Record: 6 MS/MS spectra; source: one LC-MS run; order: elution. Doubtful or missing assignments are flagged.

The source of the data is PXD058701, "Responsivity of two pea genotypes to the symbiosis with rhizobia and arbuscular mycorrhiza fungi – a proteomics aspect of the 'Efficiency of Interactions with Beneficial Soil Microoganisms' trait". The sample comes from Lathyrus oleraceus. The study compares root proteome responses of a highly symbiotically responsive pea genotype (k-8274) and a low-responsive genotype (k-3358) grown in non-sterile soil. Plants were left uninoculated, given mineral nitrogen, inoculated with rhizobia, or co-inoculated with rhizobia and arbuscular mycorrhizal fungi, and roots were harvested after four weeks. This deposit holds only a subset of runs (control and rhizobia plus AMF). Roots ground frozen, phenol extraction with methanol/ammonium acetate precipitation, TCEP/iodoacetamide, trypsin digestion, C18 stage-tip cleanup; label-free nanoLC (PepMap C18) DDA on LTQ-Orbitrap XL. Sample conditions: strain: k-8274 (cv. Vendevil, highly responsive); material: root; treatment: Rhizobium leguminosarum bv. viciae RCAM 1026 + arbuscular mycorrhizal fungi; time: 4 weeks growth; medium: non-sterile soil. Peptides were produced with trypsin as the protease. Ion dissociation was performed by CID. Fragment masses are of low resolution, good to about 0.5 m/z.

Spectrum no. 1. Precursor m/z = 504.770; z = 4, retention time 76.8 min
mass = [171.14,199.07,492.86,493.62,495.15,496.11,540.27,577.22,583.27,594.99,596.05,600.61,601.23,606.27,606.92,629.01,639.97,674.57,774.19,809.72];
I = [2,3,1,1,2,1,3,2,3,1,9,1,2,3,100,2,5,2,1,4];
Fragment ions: 809.72 -> y16²⁺; 540.27 -> y16³⁺; 583.27 -> y17³⁺ +E; 606.92 -> y18³⁺ +A; 639.97 -> y19³⁺ +V; 199.07 -> b2 +VV; 171.14 -> a2
Peptide: VVAEAAQSGLGKESEVDKAK
Probability correct: 0.90
Also possible: -

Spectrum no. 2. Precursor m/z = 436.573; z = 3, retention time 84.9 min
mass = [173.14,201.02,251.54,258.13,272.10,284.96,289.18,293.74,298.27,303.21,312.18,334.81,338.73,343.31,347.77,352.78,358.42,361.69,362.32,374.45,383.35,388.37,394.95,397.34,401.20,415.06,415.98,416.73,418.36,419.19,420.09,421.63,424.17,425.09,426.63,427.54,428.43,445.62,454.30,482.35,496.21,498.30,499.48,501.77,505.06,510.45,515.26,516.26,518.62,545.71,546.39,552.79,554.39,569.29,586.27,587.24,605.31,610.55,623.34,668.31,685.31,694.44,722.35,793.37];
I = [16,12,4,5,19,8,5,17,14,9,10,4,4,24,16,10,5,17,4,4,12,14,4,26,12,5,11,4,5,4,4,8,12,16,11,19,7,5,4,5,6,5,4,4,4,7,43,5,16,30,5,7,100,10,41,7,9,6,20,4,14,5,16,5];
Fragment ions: 272.10 -> y2 +PR; 401.20 -> y3 +E; 515.26 -> y4 +N; 258.13 -> y4²⁺; 586.27 -> y5 +A; 293.74 -> y5²⁺; 685.31 -> y6 +V; 343.31 -> y6²⁺; 554.39 -> y10²⁺; 201.02 -> b2 +SI; 623.34 -> b6; 312.18 -> b6²⁺; 722.35 -> b7 +V; 361.69 -> b7²⁺; 793.37 -> b8 +A; 397.34 -> b8²⁺; 454.30 -> b9²⁺ +N; 518.62 -> b10²⁺ +E; 668.31 -> y6-NH3; 605.31 -> b6-H2O; 303.21 -> b6-H2O²⁺; 352.78 -> b7-H2O²⁺; 388.37 -> b8-H2O²⁺; 173.14 -> a2; 516.26 -> y4+i; 587.24 -> y5+i
Peptide: SIVHSVVANEPR
Probability correct: 0.99
Also possible: -

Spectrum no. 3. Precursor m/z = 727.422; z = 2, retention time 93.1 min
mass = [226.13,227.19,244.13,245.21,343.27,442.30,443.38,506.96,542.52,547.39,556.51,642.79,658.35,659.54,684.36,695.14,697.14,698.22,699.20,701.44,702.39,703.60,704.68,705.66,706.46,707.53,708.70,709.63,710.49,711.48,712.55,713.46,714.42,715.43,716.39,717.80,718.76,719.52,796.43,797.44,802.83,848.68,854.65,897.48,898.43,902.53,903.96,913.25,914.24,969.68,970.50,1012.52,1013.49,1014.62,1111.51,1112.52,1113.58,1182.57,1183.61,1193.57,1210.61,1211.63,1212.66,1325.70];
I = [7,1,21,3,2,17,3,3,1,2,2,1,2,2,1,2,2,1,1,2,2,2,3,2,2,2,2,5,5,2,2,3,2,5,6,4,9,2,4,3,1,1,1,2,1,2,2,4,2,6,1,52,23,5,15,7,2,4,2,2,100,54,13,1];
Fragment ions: 244.13 -> y2 +PK; 343.27 -> y3 +V; 442.30 -> y4 +V; 658.35 -> y6 +TD; 796.43 -> b7; 897.48 -> b8 +T; 1012.52 -> b9 +D; 1111.51 -> b10 +V; 1210.61 -> b11 +V; 226.13 -> y2-H2O; 1182.57 -> a11; 443.38 -> y4+i; 797.44 -> b7+i; 1013.49 -> b9+i; 1112.52 -> b10+i; 1211.63 -> b11+i
Peptide: ALVIRNETDVVPK
Probability correct: 0.90
Also possible: -

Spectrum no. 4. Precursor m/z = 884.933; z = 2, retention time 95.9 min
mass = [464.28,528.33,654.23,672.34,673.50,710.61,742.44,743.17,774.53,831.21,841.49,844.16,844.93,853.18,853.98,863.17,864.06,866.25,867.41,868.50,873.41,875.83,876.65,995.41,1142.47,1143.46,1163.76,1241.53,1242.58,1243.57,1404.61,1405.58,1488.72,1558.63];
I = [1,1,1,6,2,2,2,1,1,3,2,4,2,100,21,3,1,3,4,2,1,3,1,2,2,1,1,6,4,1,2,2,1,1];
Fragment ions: 866.25 -> b8; 995.41 -> b9 +E; 1142.47 -> b10 +F; 1241.53 -> b11 +V; 1404.61 -> b12 +Y; 875.83 -> prec-H2O²⁺; 1143.46 -> b10+i; 1242.58 -> b11+i; 1405.58 -> b12+i
Peptide: (+42.01)-ATAPTPREEFVYM(+15.99)AK
Probability correct: 0.90
Also possible: -

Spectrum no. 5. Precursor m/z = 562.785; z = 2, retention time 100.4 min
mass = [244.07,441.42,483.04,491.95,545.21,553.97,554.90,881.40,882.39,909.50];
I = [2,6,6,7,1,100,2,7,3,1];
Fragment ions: 881.40 -> y7; 441.42 -> y7²⁺; 491.95 -> y8²⁺ +T; 483.04 -> y8-H2O²⁺; 553.97 -> prec-H2O²⁺; 882.39 -> y7+i
Peptide: AATPMFLMSR
Probability correct: 0.60
Also possible: -

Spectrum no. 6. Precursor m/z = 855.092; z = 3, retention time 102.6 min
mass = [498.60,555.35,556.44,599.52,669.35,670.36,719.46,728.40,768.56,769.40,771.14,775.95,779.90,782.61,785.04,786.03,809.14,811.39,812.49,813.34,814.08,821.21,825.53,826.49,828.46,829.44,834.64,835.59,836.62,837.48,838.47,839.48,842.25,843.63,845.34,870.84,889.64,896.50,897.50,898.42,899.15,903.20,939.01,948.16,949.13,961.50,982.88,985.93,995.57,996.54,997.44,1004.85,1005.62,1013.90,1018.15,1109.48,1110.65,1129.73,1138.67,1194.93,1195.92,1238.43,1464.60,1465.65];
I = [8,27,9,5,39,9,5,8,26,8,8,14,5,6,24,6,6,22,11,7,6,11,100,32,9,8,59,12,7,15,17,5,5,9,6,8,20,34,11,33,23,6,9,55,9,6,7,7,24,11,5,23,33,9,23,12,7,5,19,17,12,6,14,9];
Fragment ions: 555.35 -> y5; 669.35 -> y6 +N; 768.56 -> y7 +V; 825.53 -> y8 +G; 896.50 -> y9 +A; 995.57 -> y10 +V; 985.93 -> y18²⁺; 728.40 -> b12²⁺; 785.04 -> b13²⁺ +I; 834.64 -> b14²⁺ +V; 898.42 -> b16²⁺ +AG; 948.16 -> b17²⁺ +V; 1004.85 -> b18²⁺ +N; 1138.67 -> b21²⁺ +PGL; 719.46 -> b12-H2O²⁺; 775.95 -> b13-H2O²⁺; 939.01 -> b17-H2O²⁺; 556.44 -> y5+i; 670.36 -> y6+i; 769.40 -> y7+i; 826.49 -> y8+i; 897.50 -> y9+i; 996.54 -> y10+i
Peptide: SAWM(+15.99)TDEEFGREIVAGVNPGLIR
Probability correct: 0.98
Also possible: -